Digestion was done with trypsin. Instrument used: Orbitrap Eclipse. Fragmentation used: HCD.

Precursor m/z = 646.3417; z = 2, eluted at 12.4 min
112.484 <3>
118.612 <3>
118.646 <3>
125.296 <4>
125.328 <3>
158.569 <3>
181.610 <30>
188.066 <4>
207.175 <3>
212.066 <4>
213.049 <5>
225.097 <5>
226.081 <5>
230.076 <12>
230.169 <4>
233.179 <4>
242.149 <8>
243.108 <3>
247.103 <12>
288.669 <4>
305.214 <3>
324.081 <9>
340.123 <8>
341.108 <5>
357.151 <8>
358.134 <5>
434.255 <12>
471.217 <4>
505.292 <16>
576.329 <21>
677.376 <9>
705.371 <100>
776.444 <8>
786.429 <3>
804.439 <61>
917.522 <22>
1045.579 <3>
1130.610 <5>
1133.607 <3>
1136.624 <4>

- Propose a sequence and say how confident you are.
  [TMTpro]-EAAEVLQNN - high

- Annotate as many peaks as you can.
  247.103  y2
434.255  b1
505.292  b2
576.329  b3
705.371  b4
804.439  b5
917.522  b6
1045.579  b7
230.076  y2-17
357.151  y3-18
358.134  y3-17
471.217  y4-17
786.429  b5-18
677.376  a4
776.444  a5
242.149  int LQ
243.108  int QN
305.214  intact tag

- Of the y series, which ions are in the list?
  y2.

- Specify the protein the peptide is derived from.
  NEDD8-conjugating enzyme Ubc12 (UBE2M, P61081), residues 148 to 156.